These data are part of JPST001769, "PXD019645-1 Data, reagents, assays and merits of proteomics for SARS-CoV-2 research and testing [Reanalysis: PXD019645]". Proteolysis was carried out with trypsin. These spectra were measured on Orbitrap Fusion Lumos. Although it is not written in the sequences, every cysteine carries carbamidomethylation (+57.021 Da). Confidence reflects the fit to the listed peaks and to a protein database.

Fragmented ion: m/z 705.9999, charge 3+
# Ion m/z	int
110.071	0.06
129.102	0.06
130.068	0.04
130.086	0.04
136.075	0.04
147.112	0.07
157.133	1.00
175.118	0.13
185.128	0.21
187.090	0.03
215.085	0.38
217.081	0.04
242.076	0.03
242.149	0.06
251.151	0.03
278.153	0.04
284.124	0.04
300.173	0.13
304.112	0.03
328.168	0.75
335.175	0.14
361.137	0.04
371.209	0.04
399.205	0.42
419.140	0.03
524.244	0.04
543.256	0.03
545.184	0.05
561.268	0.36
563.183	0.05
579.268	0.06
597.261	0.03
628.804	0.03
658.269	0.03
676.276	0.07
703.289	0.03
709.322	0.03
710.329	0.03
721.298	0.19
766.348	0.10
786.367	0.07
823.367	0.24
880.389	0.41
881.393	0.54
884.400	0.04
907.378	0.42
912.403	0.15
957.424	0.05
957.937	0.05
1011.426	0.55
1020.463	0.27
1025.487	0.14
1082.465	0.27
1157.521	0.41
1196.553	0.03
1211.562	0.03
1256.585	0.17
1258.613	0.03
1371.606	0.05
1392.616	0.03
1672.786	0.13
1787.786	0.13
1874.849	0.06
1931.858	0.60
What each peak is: 147.112 is y1 +K | 278.153 is y2 +M | 335.175 is y3 +G | 561.268 is y5 +PE | 721.298 is y6 +C | 907.378 is y7 +W | 1020.463 is y8 +I | 1157.521 is y9 +H | 579.268 is y9++ | 1256.585 is y10 +V | 628.804 is y10++ | 786.367 is y13++ +SDI | 1672.786 is y14 +T | 1874.849 is y16 +SD | 1931.858 is y17 +G | 185.128 is b2 +AI | 242.149 is b3 +G | 129.102 is y1-H2O | 130.086 is y1-NH3 | 543.256 is y5-H2O | 703.289 is y6-H2O | 957.424 is y17-H2O++ | 157.133 is a2 | 217.081 is internal DT | 251.151 is internal HI | 284.124 is internal PEG | 304.112 is internal SDT | 361.137 is internal GSDT | 419.140 is internal DTSD | 597.261 is internal HIWC | 110.071 is imm. H
Likeliest peptide: AIGSDTSDIVHIWCPEGMK, 0.99
PTMs: only the fixed ones
Chemical formula: C91H142N24O30S2
Share of listed intensity explained: 49%
Backbone bonds with an ion: 13 of 18